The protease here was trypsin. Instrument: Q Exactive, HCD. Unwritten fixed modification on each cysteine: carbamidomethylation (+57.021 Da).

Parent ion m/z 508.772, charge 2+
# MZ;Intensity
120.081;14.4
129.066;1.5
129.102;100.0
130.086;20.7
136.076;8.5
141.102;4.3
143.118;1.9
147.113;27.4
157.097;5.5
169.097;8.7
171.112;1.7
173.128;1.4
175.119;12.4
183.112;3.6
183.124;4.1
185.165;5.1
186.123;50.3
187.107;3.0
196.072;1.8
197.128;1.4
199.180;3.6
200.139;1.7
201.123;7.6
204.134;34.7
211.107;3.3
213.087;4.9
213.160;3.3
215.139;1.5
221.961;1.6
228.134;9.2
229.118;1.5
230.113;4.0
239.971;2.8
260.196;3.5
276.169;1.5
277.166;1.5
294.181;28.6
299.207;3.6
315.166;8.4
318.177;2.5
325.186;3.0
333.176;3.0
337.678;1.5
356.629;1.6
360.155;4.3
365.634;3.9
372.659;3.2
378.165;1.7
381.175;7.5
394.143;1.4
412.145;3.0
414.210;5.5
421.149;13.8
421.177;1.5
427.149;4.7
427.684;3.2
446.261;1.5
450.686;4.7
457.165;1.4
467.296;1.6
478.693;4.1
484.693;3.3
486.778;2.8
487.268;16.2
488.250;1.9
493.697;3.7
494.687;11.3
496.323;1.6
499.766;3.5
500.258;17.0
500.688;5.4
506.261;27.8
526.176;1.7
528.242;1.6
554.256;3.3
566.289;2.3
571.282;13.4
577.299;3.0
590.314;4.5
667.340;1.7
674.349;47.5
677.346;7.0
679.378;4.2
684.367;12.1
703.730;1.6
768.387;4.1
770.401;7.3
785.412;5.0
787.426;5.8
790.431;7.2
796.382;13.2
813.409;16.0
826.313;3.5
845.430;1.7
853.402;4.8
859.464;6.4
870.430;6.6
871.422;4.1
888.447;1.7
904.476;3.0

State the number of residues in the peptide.
Its length is 8 residues.

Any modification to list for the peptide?
Yes, carbamylation on the N-terminus.

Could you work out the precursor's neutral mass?
1015.529 Da, obtained as 2 × (m/z − 1.00728).

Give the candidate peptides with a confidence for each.
1. [Carbamyl]-LREEIEGK [90%]

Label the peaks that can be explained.
129.102 a1 | 186.123 y2-H2O | 204.134 y2 | 147.113 y1 | 130.086 y1-NH3 | 500.258 p-NH3^2+ | 813.409 b6 | 571.282 b4 | 796.382 b6-NH3 | 684.367 b5 | 315.166 y3-H2O | 870.430 b7 | 157.097 b1 | 785.412 a6 | 853.402 b7-NH3 | 499.766 p-H2O^2+ | 554.256 b4-NH3 | 333.176 y3 | 187.107 y2-NH3 | 667.340 b5-NH3 | 446.261 y4

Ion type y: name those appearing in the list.
y1, y2, y3 and y4.

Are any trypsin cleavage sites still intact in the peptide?
1 left uncut: after R2.

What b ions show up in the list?
b1, b4, b5, b6 and b7.

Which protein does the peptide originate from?
Periostin (POSTN, Q15063), residues 122 to 129.